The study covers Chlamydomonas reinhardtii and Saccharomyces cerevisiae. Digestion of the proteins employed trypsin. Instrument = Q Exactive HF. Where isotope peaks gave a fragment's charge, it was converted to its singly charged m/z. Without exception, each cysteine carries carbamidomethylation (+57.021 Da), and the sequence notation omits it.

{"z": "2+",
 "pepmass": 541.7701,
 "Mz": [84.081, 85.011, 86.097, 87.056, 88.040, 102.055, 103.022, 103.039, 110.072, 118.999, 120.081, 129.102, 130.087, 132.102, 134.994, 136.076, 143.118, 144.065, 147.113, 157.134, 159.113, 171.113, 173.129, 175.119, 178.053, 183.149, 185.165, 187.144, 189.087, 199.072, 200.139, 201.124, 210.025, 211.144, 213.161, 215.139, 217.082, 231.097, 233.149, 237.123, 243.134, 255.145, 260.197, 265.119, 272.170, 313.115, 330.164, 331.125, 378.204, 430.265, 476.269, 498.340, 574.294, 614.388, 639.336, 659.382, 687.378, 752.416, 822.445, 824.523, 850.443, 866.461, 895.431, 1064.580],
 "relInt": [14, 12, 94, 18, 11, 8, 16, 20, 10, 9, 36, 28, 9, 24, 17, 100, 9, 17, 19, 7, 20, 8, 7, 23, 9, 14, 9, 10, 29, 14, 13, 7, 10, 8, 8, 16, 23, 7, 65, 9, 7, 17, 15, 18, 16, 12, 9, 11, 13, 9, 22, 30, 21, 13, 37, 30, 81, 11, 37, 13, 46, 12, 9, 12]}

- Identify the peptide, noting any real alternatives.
  DTNIYSELK - 99%

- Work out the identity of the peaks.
  84.081 imm K-NH3
86.097 imm L/I
87.056 imm N
88.040 a1
102.055 imm E
129.102 y1-H2O
130.087 y1-NH3
136.076 imm Y
147.113 y1
189.087 a2
199.072 b2-H2O
217.082 b2
260.197 y2
313.115 b3-H2O
330.164 internal-SEL
331.125 b3
476.269 y4
639.336 y5
752.416 y6
866.461 y7

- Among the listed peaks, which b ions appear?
  b2 and b3.

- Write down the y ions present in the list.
  y1, y2, y4, y5, y6 and y7.

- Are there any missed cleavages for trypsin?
  None present.